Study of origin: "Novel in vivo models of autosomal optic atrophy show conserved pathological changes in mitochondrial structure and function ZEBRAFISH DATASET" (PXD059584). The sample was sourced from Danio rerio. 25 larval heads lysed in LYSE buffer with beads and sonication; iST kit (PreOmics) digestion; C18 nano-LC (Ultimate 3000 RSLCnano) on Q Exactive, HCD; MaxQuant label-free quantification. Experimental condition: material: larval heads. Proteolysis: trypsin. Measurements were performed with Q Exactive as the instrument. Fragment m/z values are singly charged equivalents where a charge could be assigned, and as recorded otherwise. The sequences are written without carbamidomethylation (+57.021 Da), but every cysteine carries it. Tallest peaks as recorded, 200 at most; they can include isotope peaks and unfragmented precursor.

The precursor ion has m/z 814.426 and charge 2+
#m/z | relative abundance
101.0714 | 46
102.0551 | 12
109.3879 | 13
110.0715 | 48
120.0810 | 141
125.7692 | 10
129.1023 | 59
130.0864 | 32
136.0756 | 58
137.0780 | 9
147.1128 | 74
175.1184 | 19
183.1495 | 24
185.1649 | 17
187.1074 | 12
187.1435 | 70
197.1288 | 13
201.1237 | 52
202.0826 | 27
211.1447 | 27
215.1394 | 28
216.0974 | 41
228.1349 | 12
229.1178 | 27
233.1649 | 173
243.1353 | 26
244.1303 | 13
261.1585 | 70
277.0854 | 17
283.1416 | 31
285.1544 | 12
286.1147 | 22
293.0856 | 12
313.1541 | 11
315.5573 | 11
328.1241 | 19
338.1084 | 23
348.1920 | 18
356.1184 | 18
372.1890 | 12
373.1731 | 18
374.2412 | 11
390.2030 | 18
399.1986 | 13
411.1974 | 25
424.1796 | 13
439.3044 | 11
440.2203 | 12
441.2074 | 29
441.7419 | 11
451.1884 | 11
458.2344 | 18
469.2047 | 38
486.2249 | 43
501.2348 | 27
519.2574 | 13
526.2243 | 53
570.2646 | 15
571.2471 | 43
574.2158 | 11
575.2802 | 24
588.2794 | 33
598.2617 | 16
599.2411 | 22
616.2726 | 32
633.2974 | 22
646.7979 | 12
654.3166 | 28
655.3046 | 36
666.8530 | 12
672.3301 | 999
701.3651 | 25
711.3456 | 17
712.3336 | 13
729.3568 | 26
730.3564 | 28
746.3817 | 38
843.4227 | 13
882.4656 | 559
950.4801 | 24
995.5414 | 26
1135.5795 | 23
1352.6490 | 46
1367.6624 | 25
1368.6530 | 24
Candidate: FLSNGNIPIPGQQDK
Certainty: near certain, 99%
Next best: n/a
PTMs: none | Molecular formula: C72H114N20O23 | Matched intensity: 73% | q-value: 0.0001 | Source protein: Myosin-10 isoform X1 (myh10, A0A8M3BA62) | Protein positions: 328-342 | Organism: Danio rerio | Neutral mass: 1626.837 Da
Annotated peaks: 147.11 y1; 390.20 y3; 575.28 y5; 672.33 y6; 882.47 y8; 441.74 y8²⁺; 995.54 y9; 1367.66 y13; 261.16 b2; 348.19 b3; 519.26 b5; 633.30 b6; 746.38 b7; 843.42 b8; 129.10 y1-H2O; 130.09 y1-NH3; 244.13 y2-H2O; 372.19 y3-H2O; 373.17 y3-NH3; 501.23 y4-NH3; 654.32 y6-H2O; 655.30 y6-NH3; 616.27 b6-NH3; 729.36 b7-NH3; 233.16 a2; 183.15 internal-IP-CO; 201.12 internal-LS; 202.08 internal-SN; 211.14 internal-IP; 228.13 internal-NI; 283.14 internal-PGQ; 285.15 internal-GNI; 286.11 internal-NGN; 399.20 internal-NGNI; 411.20 internal-PGQQ; 526.22 internal-PGQQD; 101.07 Imm-Q; 120.08 Imm-F